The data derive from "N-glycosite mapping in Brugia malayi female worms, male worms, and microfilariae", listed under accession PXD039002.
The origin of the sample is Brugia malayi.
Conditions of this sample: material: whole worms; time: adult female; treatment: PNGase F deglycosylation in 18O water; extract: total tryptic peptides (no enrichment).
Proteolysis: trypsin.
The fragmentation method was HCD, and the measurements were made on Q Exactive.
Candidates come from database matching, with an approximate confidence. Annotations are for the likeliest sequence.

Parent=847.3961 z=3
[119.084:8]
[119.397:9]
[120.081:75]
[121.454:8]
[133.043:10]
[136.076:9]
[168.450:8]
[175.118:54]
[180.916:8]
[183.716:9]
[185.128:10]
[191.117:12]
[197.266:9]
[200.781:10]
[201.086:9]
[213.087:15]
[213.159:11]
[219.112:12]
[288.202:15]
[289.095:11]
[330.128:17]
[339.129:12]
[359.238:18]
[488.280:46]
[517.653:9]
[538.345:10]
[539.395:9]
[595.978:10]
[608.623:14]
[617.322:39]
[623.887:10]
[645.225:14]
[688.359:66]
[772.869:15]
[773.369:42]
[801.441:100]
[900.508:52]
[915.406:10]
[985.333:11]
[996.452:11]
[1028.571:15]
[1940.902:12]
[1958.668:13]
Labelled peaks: 175.12 -> y1 +R, 288.20 -> y2 +I, 359.24 -> y3 +A, 488.28 -> y4 +E, 617.32 -> y5 +E, 688.36 -> y6 +A, 801.44 -> y7 +L, 900.51 -> y8 +V, 1028.57 -> y9 +Q, 772.87 -> y14++, 219.11 -> b2 +FA, 191.12 -> a2, 185.13 -> int LA, 201.09 -> int AE, 213.09 -> int PD, 213.16 -> int VL, 289.10 -> int C(+57.02)Q, 330.13 -> int AEE, 645.23 -> int PDGSC(+57.02)Q, 120.08 -> immonium F, 133.04 -> immonium C(cam)
Peptide: FASSGTLSMNPDGSC(+57.02)QVLAEEAIR - strong, 90%
Formula: C105H170N30O39S2; Calculated monoisotopic mass: 2539.1683 Da; Precursor mass error: -0.7 ppm; Intensity explained: 71%; Backbone bonds with an ion: 11 of 23; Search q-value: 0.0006; Species: Brugia malayi; Measured neutral mass: 2539.166 Da; Cleavage: one end was not made by the enzyme